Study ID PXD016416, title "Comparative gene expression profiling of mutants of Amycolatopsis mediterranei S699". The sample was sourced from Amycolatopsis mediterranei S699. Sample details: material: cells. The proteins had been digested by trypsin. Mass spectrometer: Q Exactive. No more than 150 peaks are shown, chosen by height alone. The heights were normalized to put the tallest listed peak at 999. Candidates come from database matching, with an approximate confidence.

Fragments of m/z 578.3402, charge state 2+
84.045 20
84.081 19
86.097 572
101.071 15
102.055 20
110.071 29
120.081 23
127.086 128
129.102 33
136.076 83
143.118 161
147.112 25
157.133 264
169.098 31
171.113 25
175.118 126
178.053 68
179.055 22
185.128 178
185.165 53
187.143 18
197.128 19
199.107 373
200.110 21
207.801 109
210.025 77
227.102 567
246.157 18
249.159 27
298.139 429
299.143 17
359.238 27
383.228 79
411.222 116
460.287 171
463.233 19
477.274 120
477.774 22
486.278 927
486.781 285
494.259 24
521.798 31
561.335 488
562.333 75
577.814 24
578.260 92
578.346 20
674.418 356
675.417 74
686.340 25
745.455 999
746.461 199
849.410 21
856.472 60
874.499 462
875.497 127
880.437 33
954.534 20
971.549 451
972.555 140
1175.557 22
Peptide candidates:
* IAPEALTTLAR: firm
Modified residues: none; Chemical formula: C51H90N14O16; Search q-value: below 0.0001; Residues the ladder does not order: none
Labelled peaks: 84.045 [imm(E-H2O)], 86.097 [imm(L/I)], 102.055 [imm(E)], 157.133 [a_2], 169.098 [internal AP], 175.118 [y_1], 185.128 [b_2], 199.107 [internal PE-CO], 200.110 [internal PE-CO M+1], 227.102 [internal PE], 246.157 [y_2], 298.139 [internal APE], 299.143 [internal APE M+1], 359.238 [y_3], 383.228 [a_4], 411.222 [b_4], 460.287 [y_4], 477.274 [y_9-H2O 2+], 477.774 [y_9-H2O 2+ M+1], 486.278 [y_9 2+], 486.781 [y_9 2+ M+1], 521.798 [y_10 2+], 561.335 [y_5], 562.333 [y_5 M+1], 674.418 [y_6], 675.417 [y_6 M+1], 745.455 [y_7], 746.461 [y_7 M+1], 874.499 [y_8], 875.497 [y_8 M+1], 971.549 [y_9], 972.555 [y_9 M+1]